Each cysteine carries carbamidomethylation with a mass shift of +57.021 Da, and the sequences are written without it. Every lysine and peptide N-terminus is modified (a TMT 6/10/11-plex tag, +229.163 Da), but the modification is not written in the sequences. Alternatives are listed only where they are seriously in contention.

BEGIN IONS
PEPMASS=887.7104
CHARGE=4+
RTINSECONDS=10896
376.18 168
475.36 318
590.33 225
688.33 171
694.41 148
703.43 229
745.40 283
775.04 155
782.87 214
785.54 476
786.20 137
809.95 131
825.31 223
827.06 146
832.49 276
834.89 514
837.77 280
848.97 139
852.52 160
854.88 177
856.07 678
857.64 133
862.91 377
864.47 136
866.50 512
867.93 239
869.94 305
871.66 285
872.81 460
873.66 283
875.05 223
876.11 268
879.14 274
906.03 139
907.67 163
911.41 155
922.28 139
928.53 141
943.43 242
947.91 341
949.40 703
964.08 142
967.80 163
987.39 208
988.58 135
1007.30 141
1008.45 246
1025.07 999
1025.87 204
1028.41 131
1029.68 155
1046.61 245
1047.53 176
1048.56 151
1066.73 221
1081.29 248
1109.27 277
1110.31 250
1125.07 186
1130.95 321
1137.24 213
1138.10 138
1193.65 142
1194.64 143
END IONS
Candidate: HFEQMKDDAIVCNIGHFDVEIDVK with an M+1 precursor
Reliability: 0.80
Alternative assignments: HFEQ[Deamidated]MKDDAIVCNIGHFDVEIDVK (0.05); none of these (0.15)
The 1 Da shift has two readings: isotope or deamidation.
Taxon: Rattus norvegicus
Neutral mass: 3546.812 Da (M+1 peak)
Fragment annotation, taking the likeliest candidate: 376.18 is y1, 475.36 is y2, 590.33 is y3, 703.43 is y4, 832.49 is y5, 1046.61 is y7, 1193.65 is y8, 1029.68 is y16++, 745.40 is b8++, 1109.27 is b15++, 785.54 is b16+++, 872.81 is b18+++, 1025.07 is b22+++, 1047.53 is y7 isotope

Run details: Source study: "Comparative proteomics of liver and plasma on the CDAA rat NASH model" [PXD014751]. The sample material stems from Rattus norvegicus. Experimental condition: strain: Han Wistar (RjHan:WI); time: 12 weeks on diet; diet: CDAA and CSAA animals mixed in one TMT plex. Proteins were digested with trypsin. Mass spectrometer: Orbitrap Fusion Lumos. Fragmentation method: CID. The fragment scans are low resolution (about ±0.5 m/z).